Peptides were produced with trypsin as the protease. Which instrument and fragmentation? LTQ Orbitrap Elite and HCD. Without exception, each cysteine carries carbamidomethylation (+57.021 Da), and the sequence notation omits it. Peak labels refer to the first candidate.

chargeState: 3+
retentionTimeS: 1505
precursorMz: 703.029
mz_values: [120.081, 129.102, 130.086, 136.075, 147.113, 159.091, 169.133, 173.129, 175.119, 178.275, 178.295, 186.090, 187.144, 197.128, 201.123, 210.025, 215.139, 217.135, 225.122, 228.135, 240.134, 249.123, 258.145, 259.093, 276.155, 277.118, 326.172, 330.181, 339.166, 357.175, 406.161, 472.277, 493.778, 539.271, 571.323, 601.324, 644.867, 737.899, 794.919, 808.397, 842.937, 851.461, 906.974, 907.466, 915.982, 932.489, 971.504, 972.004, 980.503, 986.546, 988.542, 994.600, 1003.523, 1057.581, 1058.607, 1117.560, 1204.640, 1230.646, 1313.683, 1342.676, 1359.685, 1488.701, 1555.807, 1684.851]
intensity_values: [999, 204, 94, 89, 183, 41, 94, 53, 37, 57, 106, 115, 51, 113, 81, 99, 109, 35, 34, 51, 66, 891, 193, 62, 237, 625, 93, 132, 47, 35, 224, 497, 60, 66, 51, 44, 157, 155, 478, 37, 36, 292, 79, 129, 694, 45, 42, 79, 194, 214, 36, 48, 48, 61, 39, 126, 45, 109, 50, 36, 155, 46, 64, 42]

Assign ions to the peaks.
y1 147.11 | y2 276.16 | y4 472.28 | y5 601.32 | y11^2 644.87 | y13^2 737.90 | y14^2 794.92 | y15^2 851.46 | y16^2 915.98 | y17^2 980.50 | b2 277.12 | b3 406.16 | y1-H2O 129.10 | y1-NH3 130.09 | y2-H2O 258.15 | y16-H2O^2 906.97 | y17-H2O^2 971.50 | b16-H2O^2 907.47 | a2 249.12 | int PV-CO 169.13 | int TL-CO 187.14 | int PV 197.13 | int TL 215.14 | int LN 228.14 | int EE 259.09 | int EPV 326.17 | int ELN-H2O 339.17 | int ELN 357.18 | imm(F) 120.08 | y17-H2O^2 M+1 972.00

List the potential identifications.
FEELNADLFRGTLEPVEK
How sure: very strong
Alternative assignments: none close

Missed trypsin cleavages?
1, after R10.

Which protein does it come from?
Heat shock-related 70 kDa protein 2 (Hspa2, P17156), residues 305 to 322 (shared; other genes: 1).

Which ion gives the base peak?
m/z 120.081 is assigned as imm(F), that is, the immonium ion of phenylalanine.